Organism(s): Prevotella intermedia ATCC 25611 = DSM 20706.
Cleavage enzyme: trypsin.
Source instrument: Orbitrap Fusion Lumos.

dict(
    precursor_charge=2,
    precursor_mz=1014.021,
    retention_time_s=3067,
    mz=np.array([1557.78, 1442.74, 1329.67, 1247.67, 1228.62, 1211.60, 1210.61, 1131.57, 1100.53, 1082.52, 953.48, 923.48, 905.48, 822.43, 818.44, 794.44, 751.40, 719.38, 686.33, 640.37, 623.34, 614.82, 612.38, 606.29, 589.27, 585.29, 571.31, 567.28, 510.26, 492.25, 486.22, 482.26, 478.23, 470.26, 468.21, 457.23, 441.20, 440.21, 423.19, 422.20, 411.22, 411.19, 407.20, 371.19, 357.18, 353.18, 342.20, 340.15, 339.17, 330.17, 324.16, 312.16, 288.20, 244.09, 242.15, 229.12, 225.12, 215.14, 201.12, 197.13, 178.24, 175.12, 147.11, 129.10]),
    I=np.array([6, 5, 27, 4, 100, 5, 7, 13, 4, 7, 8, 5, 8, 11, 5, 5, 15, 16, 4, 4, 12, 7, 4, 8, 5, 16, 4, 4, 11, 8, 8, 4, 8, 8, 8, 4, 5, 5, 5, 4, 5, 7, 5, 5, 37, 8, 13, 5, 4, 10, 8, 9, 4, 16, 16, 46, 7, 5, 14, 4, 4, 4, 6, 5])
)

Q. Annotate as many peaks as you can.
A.
147.11 → y1+
407.20 → y3+
478.23 → y4+
606.29 → y5+
719.38 → y6+
818.44 → y7+
905.48 → y8+
1131.57 → y10+
1228.62 → y11+
614.82 → y11++
1329.67 → y12+
1442.74 → y13+
1557.78 → y14+
229.12 → b2+
342.20 → b3+
470.26 → b4+
585.29 → b5+
129.10 → y1-H2O+
589.27 → y5-NH3+
1210.61 → y11-H2O+
1211.60 → y11-NH3+
567.28 → b5-H2O+
201.12 → a2+
197.13 → internal-IT-H2O
215.14 → internal-IT
242.15 → internal-LQ
244.09 → internal-QD
312.16 → internal-DIT-H2O
324.16 → internal-PPE
330.17 → internal-DIT
353.18 → internal-ELQ-H2O
357.18 → internal-LQD
371.19 → internal-ELQ
411.19 → internal-PPES
486.22 → internal-ELQD
510.26 → internal-PPESV
623.34 → internal-PPESVL

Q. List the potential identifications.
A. VELQDITPPESVLQAMEK
Conf.: firm, 99%